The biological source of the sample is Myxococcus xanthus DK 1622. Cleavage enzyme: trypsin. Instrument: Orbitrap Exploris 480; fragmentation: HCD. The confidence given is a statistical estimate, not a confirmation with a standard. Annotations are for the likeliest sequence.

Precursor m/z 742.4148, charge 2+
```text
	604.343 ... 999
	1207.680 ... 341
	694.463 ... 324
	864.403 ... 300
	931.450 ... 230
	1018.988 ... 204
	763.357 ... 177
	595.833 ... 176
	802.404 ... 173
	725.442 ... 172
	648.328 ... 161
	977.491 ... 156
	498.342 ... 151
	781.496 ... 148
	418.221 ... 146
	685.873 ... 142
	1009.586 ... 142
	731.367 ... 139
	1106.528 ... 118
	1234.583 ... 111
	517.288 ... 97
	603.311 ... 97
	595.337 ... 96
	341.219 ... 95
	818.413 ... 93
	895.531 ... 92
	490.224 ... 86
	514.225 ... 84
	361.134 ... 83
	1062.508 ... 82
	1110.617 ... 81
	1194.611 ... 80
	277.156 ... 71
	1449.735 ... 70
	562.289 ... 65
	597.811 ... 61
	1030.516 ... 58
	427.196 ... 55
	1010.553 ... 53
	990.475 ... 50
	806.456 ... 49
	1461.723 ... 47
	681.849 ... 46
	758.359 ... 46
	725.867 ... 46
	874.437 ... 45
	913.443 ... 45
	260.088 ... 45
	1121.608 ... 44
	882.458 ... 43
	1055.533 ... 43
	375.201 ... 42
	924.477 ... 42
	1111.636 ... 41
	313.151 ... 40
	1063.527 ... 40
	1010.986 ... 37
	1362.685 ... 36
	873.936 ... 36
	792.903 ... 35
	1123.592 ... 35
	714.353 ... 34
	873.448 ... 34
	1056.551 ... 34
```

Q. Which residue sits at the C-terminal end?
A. It is arginine (R).

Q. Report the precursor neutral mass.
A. 1482.815 Da, from (m/z − 1.00728) × 2.

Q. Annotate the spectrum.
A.
498.342: y4
694.463: y6 +PV
781.496: y7 +S
895.531: y8 +N
1009.586: y9 +N
1110.617: y10 +T
1207.680: y11 +P
604.343: y11²⁺
685.873: y12²⁺ +Y
277.156: b2 +IY
595.337: y11-H2O²⁺
595.833: y11-NH3²⁺
313.151: PTN internal
427.196: PTNN internal
514.225: PTNNS internal

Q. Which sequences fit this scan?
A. IYPTNNSPVPIIR
Estimated confidence: 99%
Probably co-isolated: TSGDTQSVSKQELTDMVWGR (3+), giving b4 361.134, y3 418.221, y4 517.288, y5 648.328, y6 763.357, y7 864.403, y8 977.491, y9 1106.528, y10 1234.583, y11 1362.685